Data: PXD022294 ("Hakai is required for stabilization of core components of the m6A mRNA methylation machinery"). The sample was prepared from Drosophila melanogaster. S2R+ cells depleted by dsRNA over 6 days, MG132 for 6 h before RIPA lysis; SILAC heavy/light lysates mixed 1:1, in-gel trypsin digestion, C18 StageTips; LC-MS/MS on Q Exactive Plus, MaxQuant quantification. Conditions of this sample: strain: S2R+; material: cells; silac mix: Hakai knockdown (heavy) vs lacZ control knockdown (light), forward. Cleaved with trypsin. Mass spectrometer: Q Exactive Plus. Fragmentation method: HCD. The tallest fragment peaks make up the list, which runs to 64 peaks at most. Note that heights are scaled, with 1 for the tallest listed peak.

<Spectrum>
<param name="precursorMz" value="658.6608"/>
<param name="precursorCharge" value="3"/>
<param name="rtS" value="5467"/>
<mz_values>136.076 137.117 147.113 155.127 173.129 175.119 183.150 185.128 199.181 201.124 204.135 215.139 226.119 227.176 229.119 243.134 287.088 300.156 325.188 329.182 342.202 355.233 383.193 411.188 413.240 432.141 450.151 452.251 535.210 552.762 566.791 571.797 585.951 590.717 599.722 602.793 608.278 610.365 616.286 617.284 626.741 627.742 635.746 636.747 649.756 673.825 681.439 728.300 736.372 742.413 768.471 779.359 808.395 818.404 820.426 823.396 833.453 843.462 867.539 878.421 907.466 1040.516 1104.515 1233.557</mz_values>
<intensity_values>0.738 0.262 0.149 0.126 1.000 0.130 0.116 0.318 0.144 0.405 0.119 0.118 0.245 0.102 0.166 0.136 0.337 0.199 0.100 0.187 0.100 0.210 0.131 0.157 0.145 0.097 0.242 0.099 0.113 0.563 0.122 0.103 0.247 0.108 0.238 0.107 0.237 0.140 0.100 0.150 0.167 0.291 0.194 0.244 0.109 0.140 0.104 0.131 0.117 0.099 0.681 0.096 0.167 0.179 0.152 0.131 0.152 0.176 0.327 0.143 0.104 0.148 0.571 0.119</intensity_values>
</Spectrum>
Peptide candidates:
1. SLQADLLEPEVYHM(+15.99)NAK | 99%
Formula: C86H136N22O29S
Theoretical neutral mass: 1972.9564 Da
Error: +2.1 ppm
Share of listed intensity explained: 40%
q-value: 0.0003
Measured neutral mass: 1972.961 Da
Order taken from the database: S1-L2, A4-L6, P9-E10, V11-Y12, H13-A16
Marked peaks:
136.08: imm Y
147.11: y1
173.13: a2
201.12: b2
300.16: internal ADL
329.18: b3
342.20: internal DLL
383.19: b4-NH3
413.24: internal ADLL
552.76: y9++
608.28: y10-H2O++
616.29: y5
617.28: y10++
673.83: y11++
823.40: y14++
878.42: y7
1040.52: y9-CH4SO
1104.52: y9
1233.56: y10